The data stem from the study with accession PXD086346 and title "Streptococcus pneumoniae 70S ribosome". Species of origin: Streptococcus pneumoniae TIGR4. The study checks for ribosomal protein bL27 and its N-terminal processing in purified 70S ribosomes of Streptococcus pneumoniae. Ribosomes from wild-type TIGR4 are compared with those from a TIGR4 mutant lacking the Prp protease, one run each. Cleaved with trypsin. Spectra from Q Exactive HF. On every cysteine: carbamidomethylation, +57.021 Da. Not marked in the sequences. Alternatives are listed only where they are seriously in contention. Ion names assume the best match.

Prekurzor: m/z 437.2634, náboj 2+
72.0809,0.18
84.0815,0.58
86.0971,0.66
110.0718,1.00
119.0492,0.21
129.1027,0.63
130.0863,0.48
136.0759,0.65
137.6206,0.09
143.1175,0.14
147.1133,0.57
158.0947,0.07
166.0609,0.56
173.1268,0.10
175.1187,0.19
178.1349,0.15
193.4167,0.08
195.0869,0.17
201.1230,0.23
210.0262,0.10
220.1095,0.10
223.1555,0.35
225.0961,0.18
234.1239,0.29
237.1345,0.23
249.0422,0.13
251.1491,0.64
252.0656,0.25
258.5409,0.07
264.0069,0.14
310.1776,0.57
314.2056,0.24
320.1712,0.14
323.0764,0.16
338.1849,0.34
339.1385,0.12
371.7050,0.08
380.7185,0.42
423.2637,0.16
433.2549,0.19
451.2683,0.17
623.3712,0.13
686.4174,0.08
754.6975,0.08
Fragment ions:
147.1133 → y1
310.1776 → y2
423.2637 → y3
623.3712 → y5
380.7185 → y6++
251.1491 → b2
338.1849 → b3
451.2683 → b4
129.1027 → y1-H2O
130.0863 → y1-NH3
320.1712 → b3-H2O
433.2549 → b4-H2O
223.1555 → a2
201.1230 → int. SI
84.0815 → Imm-K-NH3
86.0971 → Imm-L/I
110.0718 → Imm-H
136.0759 → Imm-Y
Best match: LHSIIYK
Confidence in the match: 0.99
Modified residues: none | Formula: C42H68N10O10 | Monoisotopic mass: 872.5120 Da | Share of listed intensity explained: 65% | Cleavages seen: 6 of 6 | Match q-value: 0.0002 | Source protein: Translation initiation factor IF-2 (infB, Q97S57) | Protein positions: 838-844 | Measured neutral mass: 872.512 Da | Order not shown by the fragments: none